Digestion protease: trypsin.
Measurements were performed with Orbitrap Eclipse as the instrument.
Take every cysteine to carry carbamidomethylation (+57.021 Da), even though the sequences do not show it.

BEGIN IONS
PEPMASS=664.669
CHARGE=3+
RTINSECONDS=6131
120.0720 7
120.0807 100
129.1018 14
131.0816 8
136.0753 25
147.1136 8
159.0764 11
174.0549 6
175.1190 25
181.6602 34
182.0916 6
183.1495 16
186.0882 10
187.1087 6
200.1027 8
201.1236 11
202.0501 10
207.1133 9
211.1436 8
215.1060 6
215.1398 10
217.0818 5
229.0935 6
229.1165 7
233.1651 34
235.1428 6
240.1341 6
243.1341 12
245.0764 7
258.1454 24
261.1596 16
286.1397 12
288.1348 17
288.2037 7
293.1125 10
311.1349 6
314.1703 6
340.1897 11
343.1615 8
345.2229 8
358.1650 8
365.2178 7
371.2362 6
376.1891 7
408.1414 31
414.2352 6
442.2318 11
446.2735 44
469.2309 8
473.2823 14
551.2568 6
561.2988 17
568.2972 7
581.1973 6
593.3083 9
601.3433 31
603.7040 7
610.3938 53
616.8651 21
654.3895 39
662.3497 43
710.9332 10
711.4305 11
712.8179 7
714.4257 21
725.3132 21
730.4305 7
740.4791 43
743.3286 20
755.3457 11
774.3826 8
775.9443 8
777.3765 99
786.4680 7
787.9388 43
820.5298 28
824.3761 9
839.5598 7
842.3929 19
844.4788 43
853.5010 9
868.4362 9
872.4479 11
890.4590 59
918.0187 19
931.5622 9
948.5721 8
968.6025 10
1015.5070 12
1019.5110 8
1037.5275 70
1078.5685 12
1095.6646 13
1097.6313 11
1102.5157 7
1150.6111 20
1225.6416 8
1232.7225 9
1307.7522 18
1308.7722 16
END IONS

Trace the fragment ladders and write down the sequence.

Converting the precursor at m/z 664.669 (3+) to neutral mass gives 1990.985 Da.

Starting from water plus a proton (19.018), the y series reads from the C-terminus:
y1 175.1190: +156.1012 = R
y2 288.2037: +113.0847 = L/I
y3 345.2229: +57.0192 = G
y4 446.2735: +101.0506 = T
y5 561.2988: +115.0253 = D
y6 662.3497: +101.0509 = T
y7 777.3765: +115.0268 = D
y8 890.4590: +113.0825 = L/I
y9 1037.5275: +147.0685 = F
y10 1150.6111: +113.0836 = L/I
Last y ion to whole peptide (MH+): 841.38 = a gap of unknown composition

b series read N-terminus first; origin at a proton (1.007):
b2 245.0764: +244.0691 = a gap consistent with D + E, or M(+15.99) + P
b3 358.1650: +113.0886 = L/I
b(n) 743.3286: +385.1636 = a gap of unknown composition
b(n) 842.3929: +99.0643 = V

Result: [244.0691 Da]L[385.1636 Da]VLFLDTDTGLR, incomplete where a mass is shown. L = Leu or Ile.

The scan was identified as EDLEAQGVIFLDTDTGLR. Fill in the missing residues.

- ED: calculated 244.070, observed 244.0691
- EAQG: calculated 385.160, observed 385.1636
The peptide's calculated mass is 1990.985 Da.

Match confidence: 99%
Labelled peaks:
  120.0807 imm(F)
  777.3765 y7
  1037.5275 y9
  890.4590 y8
  446.2735 y4
  662.3497 y6
  175.1190 y1
  725.3132 b7-H2O
  743.3286 b7
  1150.6111 y10
  842.3929 b8
  561.2988 y5
  872.4479 y8-H2O
  442.2318 LEAQ internal
  824.3761 b8-H2O
  1019.5110 y9-H2O
  358.1650 b3
  345.2229 y3
  245.0764 b2
  288.2037 y2
  376.1891 FLD internal
  314.1703 LEA internal
  217.0818 a2
Probably co-isolated: ASFLDQVHFQPLPPAVVK, charge 3, m/z 665.04; its peaks: y1 147.1136, b2 159.0764, y6 610.3938, y8 820.5298, y10 1095.6646, y11 1232.7225